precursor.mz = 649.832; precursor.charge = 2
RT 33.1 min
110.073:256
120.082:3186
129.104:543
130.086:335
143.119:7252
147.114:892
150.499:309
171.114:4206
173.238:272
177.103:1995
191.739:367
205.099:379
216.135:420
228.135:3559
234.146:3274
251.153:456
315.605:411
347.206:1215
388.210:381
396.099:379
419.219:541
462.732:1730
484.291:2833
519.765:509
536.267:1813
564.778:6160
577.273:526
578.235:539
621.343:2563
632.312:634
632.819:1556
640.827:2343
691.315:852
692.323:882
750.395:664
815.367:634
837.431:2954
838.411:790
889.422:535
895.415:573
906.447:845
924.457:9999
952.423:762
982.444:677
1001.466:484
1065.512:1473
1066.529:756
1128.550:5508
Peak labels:
147.114 → y1
234.146 → y2
484.291 → y4
750.395 → y6
837.431 → y7
419.219 → y7^2+
924.457 → y8
462.732 → y8^2+
536.267 → y9^2+
1128.550 → y10
564.778 → y10^2+
171.114 → b2
228.135 → b3
815.367 → b8
952.423 → b9
1065.512 → b10
129.104 → y1-H2O
130.086 → y1-NH3
216.135 → y2-H2O
906.447 → y8-H2O
143.119 → a2
640.827 → prec-H2O^2+
177.103 → int GF-CO
205.099 → int GF
251.153 → int HL
388.210 → int HHL
110.073 → immonium H
120.082 → immonium F
Match: GLGFSSEHHLSK, 99%
Mods: none | Theoretical neutral mass: 1297.6415 Da | Backbone bonds with an ion: 9 of 11 | From protein: Homer protein homolog 1 (HOMER1, Q86YM7)

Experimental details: Source species: Homo sapiens. Tandem mass spectra were obtained by HCD.